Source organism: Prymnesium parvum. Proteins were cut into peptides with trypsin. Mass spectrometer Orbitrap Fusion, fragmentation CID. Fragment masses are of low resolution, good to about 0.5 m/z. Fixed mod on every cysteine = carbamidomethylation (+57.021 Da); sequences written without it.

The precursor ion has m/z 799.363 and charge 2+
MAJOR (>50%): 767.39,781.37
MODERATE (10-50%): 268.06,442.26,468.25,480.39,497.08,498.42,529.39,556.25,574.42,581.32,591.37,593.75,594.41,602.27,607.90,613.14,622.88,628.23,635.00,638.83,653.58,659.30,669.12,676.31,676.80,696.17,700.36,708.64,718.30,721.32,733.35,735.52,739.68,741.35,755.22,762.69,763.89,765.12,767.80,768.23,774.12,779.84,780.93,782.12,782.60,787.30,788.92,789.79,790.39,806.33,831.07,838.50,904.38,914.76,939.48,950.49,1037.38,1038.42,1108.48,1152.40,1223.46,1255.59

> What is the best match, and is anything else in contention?
TPSGM(+15.99)ASGSFGPTTAGR (0.99)

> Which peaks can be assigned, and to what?
mz,ion
268.06,b3-H2O
602.27,y6
628.23,y13++
659.30,y7
700.36,y15++
790.39,p-H2O++
806.33,y8
939.48,b10
950.49,y10
1037.38,y11
1038.42,y11 isotope
1108.48,y12
1255.59,y13

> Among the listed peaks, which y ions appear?
y6, y7, y8, y10, y11, y12, y13 and y15.

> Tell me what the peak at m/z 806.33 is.
The ion at m/z 806.33 is y8, corresponding to the last 8 residues (FGPTTAGR), charge 1+.

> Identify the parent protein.
fumarate hydratase (AB1Y20_002565, A0AB34J9P3), residues 449 to 465.